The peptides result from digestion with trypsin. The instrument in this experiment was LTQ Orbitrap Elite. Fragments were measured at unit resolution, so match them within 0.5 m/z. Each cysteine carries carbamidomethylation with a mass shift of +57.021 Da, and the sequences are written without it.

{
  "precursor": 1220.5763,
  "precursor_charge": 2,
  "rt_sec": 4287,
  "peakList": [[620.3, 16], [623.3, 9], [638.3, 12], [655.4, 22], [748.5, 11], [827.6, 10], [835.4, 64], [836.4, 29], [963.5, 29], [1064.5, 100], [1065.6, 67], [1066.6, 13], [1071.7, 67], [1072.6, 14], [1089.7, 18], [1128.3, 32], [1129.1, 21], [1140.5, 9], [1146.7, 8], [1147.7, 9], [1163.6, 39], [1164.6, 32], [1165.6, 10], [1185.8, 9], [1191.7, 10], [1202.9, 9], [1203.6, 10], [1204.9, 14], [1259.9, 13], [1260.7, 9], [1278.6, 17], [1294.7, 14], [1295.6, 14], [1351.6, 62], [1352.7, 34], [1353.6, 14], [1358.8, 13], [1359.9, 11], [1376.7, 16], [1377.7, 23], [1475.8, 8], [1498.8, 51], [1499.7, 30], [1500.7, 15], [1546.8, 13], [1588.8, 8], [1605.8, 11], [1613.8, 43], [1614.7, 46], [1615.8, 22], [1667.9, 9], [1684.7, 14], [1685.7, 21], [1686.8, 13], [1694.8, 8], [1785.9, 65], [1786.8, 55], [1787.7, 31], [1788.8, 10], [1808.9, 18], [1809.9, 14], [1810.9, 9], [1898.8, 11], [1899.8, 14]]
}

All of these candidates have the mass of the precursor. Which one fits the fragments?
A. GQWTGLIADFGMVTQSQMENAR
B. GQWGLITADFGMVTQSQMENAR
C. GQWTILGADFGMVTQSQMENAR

Final answer: B, GQWGLITADFGMVTQSQMENAR.

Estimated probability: 99%
Fragment ions:
620.3: y5
655.4: b6
748.5: y6
827.6: b8
835.4: y7
836.4: y7 13C
963.5: y8
1064.5: y9
1065.6: y9 13C
1089.7: b10
1128.3: y20(2+)
1146.7: b11
1163.6: y10
1164.6: y10 13C
1294.7: y11
1295.6: y11 13C
1351.6: y12
1352.7: y12 13C
1358.8: b13-18
1359.9: b13-18 13C
1376.7: b13
1498.8: y13
1499.7: y13 13C
1588.8: b15-17
1605.8: b15
1613.8: y14
1614.7: y14 13C
1684.7: y15
1785.9: y16
1786.8: y16 13C